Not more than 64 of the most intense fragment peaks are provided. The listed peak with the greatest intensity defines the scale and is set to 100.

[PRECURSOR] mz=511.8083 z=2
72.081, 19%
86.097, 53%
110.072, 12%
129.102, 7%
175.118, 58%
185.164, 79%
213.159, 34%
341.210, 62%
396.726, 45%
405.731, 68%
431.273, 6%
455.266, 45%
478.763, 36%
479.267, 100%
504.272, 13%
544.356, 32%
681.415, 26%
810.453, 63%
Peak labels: 175.118 y1, 431.273 y3, 544.356 y4, 681.415 y5, 341.210 y5++, 810.453 y6, 405.731 y6++, 455.266 y7++, 213.159 b2, 396.726 y6-H2O++, 185.164 a2, 72.081 Imm-V, 86.097 Imm-L/I, 110.072 Imm-H
Rank 1: LVEHLQKR
Reliability: high, 99%
Modifications: none
Error: -1.2 ppm
Bonds covered: 6 of 7
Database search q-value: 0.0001
Source protein: SMc04008-like domain-containing protein (PP_4633, Q88E35)
Location: 17-24
Residues the ladder does not order: Q6-K7

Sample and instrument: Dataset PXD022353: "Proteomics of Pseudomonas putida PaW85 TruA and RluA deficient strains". The sample material stems from Pseudomonas putida KT2440. Sample details: strain: PaW85 (KT2440 isogenic); material: whole cells; genotype: rluA deletion; medium: M9 glucose + casamino acids; time: mid-log phase. Proteins were proteolysed with trypsin. Spectrometer: LTQ Orbitrap XL.